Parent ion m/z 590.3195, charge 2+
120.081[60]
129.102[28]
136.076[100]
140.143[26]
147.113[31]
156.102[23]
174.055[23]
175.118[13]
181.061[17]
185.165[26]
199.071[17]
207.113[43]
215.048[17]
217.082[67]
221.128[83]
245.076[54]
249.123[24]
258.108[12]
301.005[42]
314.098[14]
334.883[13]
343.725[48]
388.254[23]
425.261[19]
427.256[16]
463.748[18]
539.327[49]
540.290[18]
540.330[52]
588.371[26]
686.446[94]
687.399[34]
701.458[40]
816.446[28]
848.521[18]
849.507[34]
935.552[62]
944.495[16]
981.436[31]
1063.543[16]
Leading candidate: DESFLK(lac)LQK
How sure: 90%
Modified residues: lactylation on K6
Chemical formula: C53H86N12O18
Monoisotopic mass: 1178.6183 Da
Error: +5.2 ppm
Cleavages seen: 6 of 8
Marked peaks: 147.113 y1, 388.254 y3, 588.371 y4, 701.458 y5, 848.521 y6, 935.552 y7, 245.076 b2, 129.102 y1-18, 314.098 b3-18, 217.082 a2, 120.081 imm F

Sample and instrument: Sampled organism(s): Frankliniella sp. BIOUG14947-G11. The sample: material: whole insect; extract: anti-lactyllysine immunoaffinity enrichment. Digestion protease: trypsin. Fragmentation by HCD; spectra measured on Q Exactive HF.